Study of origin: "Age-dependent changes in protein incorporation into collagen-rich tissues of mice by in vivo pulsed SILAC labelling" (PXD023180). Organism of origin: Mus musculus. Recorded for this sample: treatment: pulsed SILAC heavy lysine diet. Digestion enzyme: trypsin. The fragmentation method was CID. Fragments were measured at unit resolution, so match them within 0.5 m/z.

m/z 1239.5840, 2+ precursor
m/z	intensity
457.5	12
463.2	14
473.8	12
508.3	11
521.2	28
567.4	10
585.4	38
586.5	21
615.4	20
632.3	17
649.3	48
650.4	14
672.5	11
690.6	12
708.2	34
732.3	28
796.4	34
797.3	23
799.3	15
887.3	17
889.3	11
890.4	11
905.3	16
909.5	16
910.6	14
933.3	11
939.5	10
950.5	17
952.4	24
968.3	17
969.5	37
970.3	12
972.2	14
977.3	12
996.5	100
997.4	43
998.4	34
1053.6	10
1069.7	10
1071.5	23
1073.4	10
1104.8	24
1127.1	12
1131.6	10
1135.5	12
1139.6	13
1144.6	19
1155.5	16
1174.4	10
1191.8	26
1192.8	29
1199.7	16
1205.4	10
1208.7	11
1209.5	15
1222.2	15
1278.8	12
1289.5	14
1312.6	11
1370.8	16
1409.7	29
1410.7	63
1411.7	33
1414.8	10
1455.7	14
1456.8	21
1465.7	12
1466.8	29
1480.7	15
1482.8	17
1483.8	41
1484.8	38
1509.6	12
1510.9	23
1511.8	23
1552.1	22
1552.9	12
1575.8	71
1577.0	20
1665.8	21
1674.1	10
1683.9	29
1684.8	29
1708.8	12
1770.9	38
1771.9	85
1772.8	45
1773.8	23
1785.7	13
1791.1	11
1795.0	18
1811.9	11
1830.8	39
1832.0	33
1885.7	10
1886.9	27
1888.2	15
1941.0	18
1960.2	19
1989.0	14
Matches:
1. AVTGYTDPYTGDQISLFQAM[Oxidation]QR (highly likely)
Modified residues: oxidation on M20 | Theoretical neutral mass: 2477.1533 Da | Bond coverage: 8 of 21 | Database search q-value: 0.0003 | Source protein: Epiplakin (Eppk1, Q8R0W0) | Taxon: Mus musculus | Precursor neutral mass: 2477.153 Da
Assignments:
| m/z | ion |
|---|---|
| 996.5 | y8 |
| 649.3 | y5 |
| 997.4 | y8 isotope |
| 1770.9 | y15 |
| 796.4 | y6 |
| 708.2 | b7 |
| 1409.7 | y12 |
| 521.2 | y4 |
| 1510.9 | y13 |
| 1511.8 | y13 isotope |
| 797.3 | y6 isotope |
| 1665.8 | b16-NH3 |
| 1941.0 | b18-NH3 |
| 968.3 | b9 |
| 950.5 | b9-H2O |
| 1482.8 | b14 |
| 632.3 | y5-NH3 |
| 909.5 | y7 |
| 650.4 | y5 isotope |
| 1465.7 | b14-NH3 |
| 1811.9 | b17-H2O |